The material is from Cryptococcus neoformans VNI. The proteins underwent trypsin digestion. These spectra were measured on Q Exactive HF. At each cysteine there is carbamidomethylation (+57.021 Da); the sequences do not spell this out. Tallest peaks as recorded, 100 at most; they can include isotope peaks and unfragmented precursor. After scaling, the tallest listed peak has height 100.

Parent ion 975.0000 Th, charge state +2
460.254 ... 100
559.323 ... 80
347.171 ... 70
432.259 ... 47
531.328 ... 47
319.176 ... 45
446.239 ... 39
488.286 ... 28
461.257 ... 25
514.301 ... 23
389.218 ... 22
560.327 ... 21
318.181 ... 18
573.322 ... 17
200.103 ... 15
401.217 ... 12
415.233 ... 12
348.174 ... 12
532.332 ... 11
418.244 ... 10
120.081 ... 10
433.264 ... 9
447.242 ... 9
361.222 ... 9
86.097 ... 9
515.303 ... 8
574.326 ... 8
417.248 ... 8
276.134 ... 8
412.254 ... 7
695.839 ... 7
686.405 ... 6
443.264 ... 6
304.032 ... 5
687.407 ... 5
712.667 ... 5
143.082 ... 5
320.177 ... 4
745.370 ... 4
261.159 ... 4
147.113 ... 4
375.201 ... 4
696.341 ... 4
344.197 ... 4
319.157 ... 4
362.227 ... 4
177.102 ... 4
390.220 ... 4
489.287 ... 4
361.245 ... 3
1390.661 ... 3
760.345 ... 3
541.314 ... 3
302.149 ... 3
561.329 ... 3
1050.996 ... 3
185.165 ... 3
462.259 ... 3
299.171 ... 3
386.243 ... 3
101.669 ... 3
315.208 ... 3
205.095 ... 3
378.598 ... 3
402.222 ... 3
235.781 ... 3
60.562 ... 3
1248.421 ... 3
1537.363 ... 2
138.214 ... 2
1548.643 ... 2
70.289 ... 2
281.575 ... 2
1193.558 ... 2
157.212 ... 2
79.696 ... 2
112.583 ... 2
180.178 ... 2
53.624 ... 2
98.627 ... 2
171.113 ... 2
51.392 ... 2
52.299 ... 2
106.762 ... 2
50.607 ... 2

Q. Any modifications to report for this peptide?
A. No, nothing to report.

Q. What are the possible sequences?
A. AAGFIVPDTFEDLPDTLK - almost certain

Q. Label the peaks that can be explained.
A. 86.097 -> immonium L/I, 120.081 -> immonium F, 143.082 -> b2, 147.113 -> y1, 177.102 -> internal GF-CO, 200.103 -> b3, 205.095 -> internal GF, 261.159 -> internal FI, 276.134 -> internal AGF, 318.181 -> internal GFI, 319.176 -> a4, 320.177 -> a4 M+1, 347.171 -> b4, 348.174 -> b4 M+1, 361.245 -> y3, 389.218 -> internal AGFI, 390.220 -> internal AGFI M+1, 417.248 -> internal GFIV, 432.259 -> a5, 433.264 -> a5 M+1, 460.254 -> b5, 461.257 -> b5 M+1, 462.259 -> b5 M+2, 531.328 -> a6, 532.332 -> a6 M+1, 541.314 -> b6-H2O, 559.323 -> b6, 560.327 -> b6 M+1, 561.329 -> b6 M+2, 573.322 -> y5, 574.326 -> y5 M+1, 686.405 -> y6, 687.407 -> y6 M+1, 695.839 -> y12++, 696.341 -> y12++ M+1, 745.370 -> y13++, 1390.661 -> y12

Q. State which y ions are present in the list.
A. y1, y3, y5, y6, y12 and y13.